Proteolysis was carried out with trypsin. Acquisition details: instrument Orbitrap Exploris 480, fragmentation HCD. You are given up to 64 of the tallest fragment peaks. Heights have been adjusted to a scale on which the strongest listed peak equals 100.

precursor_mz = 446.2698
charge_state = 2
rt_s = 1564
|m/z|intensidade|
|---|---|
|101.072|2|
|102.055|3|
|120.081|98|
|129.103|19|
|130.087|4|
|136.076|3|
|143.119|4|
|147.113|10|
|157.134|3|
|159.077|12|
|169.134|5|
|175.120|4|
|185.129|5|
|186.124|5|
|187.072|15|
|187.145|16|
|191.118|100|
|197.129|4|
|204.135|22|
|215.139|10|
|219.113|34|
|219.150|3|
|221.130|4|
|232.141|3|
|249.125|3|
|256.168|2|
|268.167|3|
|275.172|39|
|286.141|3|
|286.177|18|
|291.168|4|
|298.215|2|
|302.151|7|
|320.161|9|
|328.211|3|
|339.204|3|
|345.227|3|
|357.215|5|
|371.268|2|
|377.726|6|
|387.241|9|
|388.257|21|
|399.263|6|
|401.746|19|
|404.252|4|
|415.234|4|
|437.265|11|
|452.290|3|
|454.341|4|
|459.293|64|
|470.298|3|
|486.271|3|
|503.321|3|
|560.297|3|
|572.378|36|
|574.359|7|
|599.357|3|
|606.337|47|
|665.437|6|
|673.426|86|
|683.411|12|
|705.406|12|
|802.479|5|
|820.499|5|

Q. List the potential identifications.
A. AFTIAIAGK (prob. 99%)

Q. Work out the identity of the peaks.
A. 120.081 [imm(F)], 129.103 [y1-H2O], 130.087 [y1-NH3], 147.113 [y1], 157.134 [int(IA-CO)], 185.129 [int(IA)], 186.124 [y2-H2O], 187.145 [int(TI-CO)], 191.118 [a2], 197.129 [int(TI-H2O)], 204.135 [y2], 215.139 [int(TI)], 219.113 [b2], 221.130 [int(FT-CO)], 249.125 [int(FT)], 256.168 [int(AIA)], 268.167 [int(TIA-H2O)], 275.172 [y3], 286.177 [int(TIA)], 298.215 [int(IAI)], 302.151 [b3-H2O], 320.161 [b3], 328.211 [y7-H2O++], 388.257 [y4], 399.263 [int(TIAI)], 401.746 [y8-H2O++], 415.234 [b4-H2O], 437.265 [prec-H2O++], 459.293 [y5], 486.271 [b5-H2O], 572.378 [y6], 599.357 [b6-H2O], 673.426 [y7], 802.479 [y8-H2O], 820.499 [y8]
Apparently also in the isolation window: KVIIPGGVAVLSGK, charge 3, m/z 446.62; its peaks: 291.168 [y3], 404.252 [y4], 454.341 [b4], 503.321 [y5], 574.359 [y6], 665.437 [b7]